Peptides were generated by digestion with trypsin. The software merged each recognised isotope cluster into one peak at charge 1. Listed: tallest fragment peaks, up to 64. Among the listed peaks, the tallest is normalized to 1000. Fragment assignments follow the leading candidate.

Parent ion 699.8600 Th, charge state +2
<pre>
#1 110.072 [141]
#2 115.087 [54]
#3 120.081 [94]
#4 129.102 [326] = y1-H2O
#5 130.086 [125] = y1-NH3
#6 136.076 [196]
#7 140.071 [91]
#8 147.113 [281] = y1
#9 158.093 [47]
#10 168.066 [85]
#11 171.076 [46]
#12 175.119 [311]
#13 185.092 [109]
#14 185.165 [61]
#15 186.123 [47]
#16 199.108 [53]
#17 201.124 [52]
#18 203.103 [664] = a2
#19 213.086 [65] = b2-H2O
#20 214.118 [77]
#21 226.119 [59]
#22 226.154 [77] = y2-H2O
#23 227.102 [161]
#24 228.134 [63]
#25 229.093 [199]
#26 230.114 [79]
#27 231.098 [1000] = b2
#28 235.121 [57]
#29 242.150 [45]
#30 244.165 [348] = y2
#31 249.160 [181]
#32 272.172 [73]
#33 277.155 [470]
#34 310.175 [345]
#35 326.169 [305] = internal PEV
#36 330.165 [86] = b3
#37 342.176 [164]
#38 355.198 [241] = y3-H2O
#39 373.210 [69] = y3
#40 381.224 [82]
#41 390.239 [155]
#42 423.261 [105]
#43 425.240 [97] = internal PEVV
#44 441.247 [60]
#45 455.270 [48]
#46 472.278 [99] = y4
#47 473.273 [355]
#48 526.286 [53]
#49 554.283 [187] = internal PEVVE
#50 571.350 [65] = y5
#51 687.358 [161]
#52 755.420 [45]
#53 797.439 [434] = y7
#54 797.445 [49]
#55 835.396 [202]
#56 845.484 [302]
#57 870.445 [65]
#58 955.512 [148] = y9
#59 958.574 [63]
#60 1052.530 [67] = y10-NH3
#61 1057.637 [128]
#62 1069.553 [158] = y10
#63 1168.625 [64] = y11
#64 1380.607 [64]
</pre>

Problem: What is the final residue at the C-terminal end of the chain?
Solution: That is lysine (K).

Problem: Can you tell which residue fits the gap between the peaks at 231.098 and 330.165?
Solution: Gap of 99.067 observed, consistent with residue mass 99.068 for valine (V).

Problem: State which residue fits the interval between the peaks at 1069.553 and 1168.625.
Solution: The gap equals 99.072 and corresponds to valine (V), which has a residue mass of 99.068.

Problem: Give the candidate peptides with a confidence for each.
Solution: TEVNGTPEVVEPK, probability 99%